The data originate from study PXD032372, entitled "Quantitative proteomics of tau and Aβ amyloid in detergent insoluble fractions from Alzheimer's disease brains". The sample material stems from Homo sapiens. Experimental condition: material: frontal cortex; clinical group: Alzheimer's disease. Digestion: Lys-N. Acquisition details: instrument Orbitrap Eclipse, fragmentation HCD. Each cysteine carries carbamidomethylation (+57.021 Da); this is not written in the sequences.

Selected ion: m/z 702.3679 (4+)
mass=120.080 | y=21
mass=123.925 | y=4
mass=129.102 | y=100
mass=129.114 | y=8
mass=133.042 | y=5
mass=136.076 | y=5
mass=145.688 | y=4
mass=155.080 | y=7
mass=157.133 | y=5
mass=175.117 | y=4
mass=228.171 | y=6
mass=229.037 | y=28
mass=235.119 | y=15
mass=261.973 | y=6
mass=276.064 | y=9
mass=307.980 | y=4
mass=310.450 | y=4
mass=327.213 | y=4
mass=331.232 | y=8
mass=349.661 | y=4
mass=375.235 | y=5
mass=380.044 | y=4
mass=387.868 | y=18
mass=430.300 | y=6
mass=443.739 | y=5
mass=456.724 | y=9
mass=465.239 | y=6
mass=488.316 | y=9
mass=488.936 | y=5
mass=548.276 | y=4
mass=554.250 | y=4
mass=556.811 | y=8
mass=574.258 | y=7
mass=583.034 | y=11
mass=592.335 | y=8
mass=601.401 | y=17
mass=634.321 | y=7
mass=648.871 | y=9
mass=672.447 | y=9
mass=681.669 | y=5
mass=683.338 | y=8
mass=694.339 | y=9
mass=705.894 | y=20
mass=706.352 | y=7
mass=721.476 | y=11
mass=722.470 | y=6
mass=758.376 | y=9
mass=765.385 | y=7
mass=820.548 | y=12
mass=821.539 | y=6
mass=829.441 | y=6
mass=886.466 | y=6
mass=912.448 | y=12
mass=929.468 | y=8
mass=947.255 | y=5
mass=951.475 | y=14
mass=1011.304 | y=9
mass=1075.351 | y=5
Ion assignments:
| m/z | ion |
|---|---|
| 175.117 | y1 +R |
| 375.235 | y3 +SL |
| 488.316 | y4 +I |
| 601.401 | y5 +L |
| 672.447 | y6 +A |
| 829.441 | b14^2 |
| 634.321 | b16^3 +QD |
| 683.338 | b17^3 +M[Oxidation] |
| 120.080 | b2-18^2 |
| 129.114 | R immonium |
Plausible peptides:
  KQAEFGRREIEIAEQDM[Oxidation]SALISLR (confidence 0.90)
Modified residues: oxidation on M17 | Elemental formula: C119H200N36O40S | Error: -0.7 ppm | Explained intensity: 16% | Bond coverage: 8 of 23 | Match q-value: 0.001 | Organism: Homo sapiens | Order not fixed by the main ion series: K1-E14, Q15-D16, S22-L23